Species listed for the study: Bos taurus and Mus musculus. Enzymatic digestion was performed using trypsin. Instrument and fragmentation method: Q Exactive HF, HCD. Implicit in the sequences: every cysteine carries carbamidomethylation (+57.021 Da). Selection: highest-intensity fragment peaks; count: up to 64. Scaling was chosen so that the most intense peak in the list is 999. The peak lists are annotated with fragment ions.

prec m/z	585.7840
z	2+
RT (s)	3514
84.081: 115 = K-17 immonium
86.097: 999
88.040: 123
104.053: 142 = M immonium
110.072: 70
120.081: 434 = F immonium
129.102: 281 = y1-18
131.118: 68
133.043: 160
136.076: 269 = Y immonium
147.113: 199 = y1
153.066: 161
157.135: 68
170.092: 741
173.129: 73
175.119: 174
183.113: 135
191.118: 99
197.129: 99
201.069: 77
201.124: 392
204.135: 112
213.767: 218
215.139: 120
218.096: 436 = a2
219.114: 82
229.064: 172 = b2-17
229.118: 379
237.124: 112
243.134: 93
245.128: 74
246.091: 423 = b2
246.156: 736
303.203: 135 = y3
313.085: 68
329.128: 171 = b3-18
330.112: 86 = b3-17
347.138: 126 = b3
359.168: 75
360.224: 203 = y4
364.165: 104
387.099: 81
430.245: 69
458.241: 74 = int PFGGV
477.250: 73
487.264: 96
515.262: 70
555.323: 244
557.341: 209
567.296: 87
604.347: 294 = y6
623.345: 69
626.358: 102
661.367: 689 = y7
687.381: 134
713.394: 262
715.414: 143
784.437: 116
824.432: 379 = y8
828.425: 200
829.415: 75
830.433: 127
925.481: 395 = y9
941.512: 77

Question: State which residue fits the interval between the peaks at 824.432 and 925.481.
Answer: Between the peaks lies a gap of 101.049, matching threonine (T), for which the residue mass is 101.048.

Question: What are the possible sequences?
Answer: NMTYGPFGGVK
Match confidence: 0.99

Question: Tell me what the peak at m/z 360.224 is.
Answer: m/z 360.224 is due to y4, that is, the last 4 residues (GGVK), charge 1+.

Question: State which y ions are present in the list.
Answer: y1, y3, y4, y6, y7, y8 and y9.